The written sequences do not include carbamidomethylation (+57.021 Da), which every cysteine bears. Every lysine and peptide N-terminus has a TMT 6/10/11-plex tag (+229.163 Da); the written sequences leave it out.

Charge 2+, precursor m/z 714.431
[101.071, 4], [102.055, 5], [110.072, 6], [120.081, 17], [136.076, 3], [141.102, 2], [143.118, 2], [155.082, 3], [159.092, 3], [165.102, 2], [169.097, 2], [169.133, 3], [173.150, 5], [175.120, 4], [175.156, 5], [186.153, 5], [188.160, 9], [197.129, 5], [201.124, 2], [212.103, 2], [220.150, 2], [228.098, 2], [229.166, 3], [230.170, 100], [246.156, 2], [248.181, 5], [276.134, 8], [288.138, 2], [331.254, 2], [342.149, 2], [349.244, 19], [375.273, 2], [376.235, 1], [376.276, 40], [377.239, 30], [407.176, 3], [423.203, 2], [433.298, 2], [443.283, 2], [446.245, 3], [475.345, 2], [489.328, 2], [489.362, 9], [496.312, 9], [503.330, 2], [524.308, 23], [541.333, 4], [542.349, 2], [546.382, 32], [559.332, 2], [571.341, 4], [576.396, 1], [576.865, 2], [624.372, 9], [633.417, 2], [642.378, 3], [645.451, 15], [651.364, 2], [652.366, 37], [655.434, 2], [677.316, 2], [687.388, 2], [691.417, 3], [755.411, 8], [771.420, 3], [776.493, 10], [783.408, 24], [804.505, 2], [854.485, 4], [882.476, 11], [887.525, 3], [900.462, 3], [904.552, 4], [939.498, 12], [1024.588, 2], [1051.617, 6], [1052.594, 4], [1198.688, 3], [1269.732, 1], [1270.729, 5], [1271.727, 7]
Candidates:
#1 FFQMVGLK - 99%
PTMs: only the fixed ones
Formula: C63[13C]8H112N12[15N]2O14S
Calculated mass: 1426.8412 Da
Matched intensity: 73%
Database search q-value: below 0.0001
Measured neutral mass: 1426.847 Da
Order taken from the database: none
Fragment assignments:
  101.07 immonium Q
  120.08 immonium F
  230.17 whole tag
  276.13 internal-FQ
  288.14 internal-MVG
  349.24 a1
  376.28 y1
  377.24 b1
  407.18 internal-FQM
  489.36 y2
  496.31 a2
  524.31 b2
  546.38 y3
  624.37 a3
  645.45 y4
  652.37 b3
  755.41 a4
  776.49 y5
  783.41 b4
  854.49 a5
  882.48 b5
  887.53 y6-NH3
  904.55 y6
  939.50 b6
  1051.62 y7

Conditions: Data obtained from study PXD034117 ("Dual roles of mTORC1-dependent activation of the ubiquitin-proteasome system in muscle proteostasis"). Species of origin: Mus musculus. Cleavage enzyme: trypsin. Measured on Q Exactive HF.